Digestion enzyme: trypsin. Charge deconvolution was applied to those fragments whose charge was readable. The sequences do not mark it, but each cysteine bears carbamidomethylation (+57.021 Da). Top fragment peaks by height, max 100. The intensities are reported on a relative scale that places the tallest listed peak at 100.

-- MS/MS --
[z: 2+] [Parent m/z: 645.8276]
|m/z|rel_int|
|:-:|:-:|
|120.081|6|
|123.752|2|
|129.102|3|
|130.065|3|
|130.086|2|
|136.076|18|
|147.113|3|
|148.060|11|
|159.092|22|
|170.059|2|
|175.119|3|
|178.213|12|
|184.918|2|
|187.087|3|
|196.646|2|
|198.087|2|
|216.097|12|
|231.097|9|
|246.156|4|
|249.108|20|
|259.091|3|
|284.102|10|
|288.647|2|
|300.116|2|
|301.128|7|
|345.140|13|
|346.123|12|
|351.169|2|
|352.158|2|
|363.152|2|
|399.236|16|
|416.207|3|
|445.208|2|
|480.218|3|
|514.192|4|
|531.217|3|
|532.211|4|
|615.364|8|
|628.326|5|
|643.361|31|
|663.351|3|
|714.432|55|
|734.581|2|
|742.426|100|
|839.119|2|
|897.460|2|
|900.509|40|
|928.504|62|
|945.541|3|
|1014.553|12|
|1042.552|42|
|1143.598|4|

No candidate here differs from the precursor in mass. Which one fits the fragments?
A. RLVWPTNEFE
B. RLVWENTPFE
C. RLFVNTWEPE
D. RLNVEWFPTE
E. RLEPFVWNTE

(E)
How many b and y ions does each candidate match? 2 for A, 2 for B, 2 for C, 4 for D and 9 for E.

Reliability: 0.99
Fragment ions: [(148.060, "y1"), (249.108, "y2"), (363.152, "y3"), (399.236, "b3"), (643.361, "b5"), (742.426, "b6"), (928.504, "b7"), (1042.552, "b8"), (1143.598, "b9"), (231.097, "y2-H2O"), (345.140, "y3-H2O"), (346.123, "y3-NH3"), (531.217, "y4-H2O"), (615.364, "a5"), (714.432, "a6"), (900.509, "a7"), (1014.553, "a8"), (198.087, "internal NT-H2O"), (216.097, "internal NT"), (301.128, "internal WN"), (120.081, "Imm-F"), (159.092, "Imm-W")]